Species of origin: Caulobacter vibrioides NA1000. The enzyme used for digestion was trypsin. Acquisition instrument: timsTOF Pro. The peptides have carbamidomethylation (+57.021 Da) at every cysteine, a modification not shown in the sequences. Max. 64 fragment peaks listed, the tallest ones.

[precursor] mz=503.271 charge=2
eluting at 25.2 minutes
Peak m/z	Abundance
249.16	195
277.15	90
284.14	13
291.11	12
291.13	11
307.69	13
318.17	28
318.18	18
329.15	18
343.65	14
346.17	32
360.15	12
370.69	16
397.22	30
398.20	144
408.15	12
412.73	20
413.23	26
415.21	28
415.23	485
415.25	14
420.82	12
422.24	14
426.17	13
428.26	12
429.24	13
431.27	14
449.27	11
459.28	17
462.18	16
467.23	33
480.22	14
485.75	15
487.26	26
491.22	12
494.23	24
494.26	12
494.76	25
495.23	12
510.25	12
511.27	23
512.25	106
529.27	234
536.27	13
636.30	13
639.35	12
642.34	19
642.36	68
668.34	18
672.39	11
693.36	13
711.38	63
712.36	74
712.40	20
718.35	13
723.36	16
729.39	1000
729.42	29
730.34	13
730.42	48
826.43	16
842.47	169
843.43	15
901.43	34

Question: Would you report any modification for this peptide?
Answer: The answer is no.

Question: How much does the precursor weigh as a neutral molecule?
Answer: A neutral mass of 1004.527 Da follows from (m/z − 1.00728) × 2.

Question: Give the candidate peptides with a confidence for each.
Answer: YLSLNPNGK, probability 0.99

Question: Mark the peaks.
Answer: 249.16 is a2; 277.15 is b2; 318.18 is y3; 346.17 is b3-H2O; 397.22 is y4-H2O; 398.20 is y4-NH3; 412.73 is y8-H2O++; 413.23 is y8-NH3++; 415.23 is y4; 494.26 is p-H2O++; 494.76 is p-NH3++; 512.25 is y5-NH3; 529.27 is y5; 642.36 is y6; 711.38 is y7-H2O; 712.36 is y7-NH3; 729.39 is y7; 842.47 is y8

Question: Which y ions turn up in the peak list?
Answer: y3, y4, y5, y6, y7 and y8.